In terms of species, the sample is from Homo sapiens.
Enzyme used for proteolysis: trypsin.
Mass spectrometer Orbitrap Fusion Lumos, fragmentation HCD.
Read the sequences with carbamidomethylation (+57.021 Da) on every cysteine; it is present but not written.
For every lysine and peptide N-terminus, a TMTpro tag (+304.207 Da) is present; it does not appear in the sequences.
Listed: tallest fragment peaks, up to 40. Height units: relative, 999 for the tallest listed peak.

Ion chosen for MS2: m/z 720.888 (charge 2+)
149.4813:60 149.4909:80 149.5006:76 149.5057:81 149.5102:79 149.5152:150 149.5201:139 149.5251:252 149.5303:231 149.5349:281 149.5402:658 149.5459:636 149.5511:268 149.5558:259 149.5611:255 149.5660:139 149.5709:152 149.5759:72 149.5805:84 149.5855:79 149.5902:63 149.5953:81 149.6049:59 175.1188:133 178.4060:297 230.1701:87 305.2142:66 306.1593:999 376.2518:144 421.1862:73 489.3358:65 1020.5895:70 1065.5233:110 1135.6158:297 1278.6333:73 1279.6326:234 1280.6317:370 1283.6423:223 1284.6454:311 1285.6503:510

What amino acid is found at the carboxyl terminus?
Arginine, symbol R.

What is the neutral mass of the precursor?
The value is 1439.761 Da, the product of (m/z − 1.00728) and 2.

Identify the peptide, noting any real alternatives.
ALTTSLEDMR (0.99)

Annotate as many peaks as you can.
y(1)	175.1188
intact tag	305.2142
y(2)	306.1593
b(1)	376.2518
y(3)	421.1862
b(2)	489.3358
b(7)	1020.5895
y(9)	1065.5233
b(8)	1135.6158